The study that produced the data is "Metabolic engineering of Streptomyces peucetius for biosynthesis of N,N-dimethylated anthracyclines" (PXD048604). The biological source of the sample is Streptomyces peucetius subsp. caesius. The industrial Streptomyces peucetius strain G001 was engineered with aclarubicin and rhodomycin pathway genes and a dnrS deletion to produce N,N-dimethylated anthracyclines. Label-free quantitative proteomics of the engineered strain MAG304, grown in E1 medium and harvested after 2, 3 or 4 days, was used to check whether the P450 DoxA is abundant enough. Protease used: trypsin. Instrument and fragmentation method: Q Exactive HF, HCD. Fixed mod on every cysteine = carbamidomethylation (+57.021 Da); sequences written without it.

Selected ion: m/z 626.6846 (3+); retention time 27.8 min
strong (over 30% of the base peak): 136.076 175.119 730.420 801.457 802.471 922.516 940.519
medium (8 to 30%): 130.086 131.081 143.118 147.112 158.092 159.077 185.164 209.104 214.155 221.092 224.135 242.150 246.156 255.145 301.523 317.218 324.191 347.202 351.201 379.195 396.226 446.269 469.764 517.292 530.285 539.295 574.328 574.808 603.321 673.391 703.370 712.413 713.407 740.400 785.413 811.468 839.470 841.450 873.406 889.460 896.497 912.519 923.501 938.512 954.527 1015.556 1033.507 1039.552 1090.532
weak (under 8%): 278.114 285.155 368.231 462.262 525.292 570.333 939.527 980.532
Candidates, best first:
* SAGSRPIAVTHAGVQVATR, 99%
Modified residues: none; Precursor error: +4.7 ppm; Cleavages seen: 11 of 18; Protein: Diaminopimelate decarboxylase (OGH68_14110, A0ABY6I671); Species: Streptomyces peucetius
Peak labels: {"175.119": "y1", "347.202": "y3", "446.269": "y4", "574.328": "y5", "673.391": "y6", "730.420": "y7", "801.457": "y8", "938.512": "y9", "469.764": "y9^2", "1039.552": "y10", "159.077": "b2", "740.400": "b8", "839.470": "b9", "940.519": "b10", "539.295": "b11^2", "574.808": "b12^2", "603.321": "b13^2", "158.092": "y1-NH3", "712.413": "y7-H2O", "713.407": "y7-NH3", "922.516": "b10-H2O", "923.501": "b10-NH3", "530.285": "b11-H2O^2", "131.081": "a2", "912.519": "a10", "209.104": "int HA", "285.155": "int GVQ"}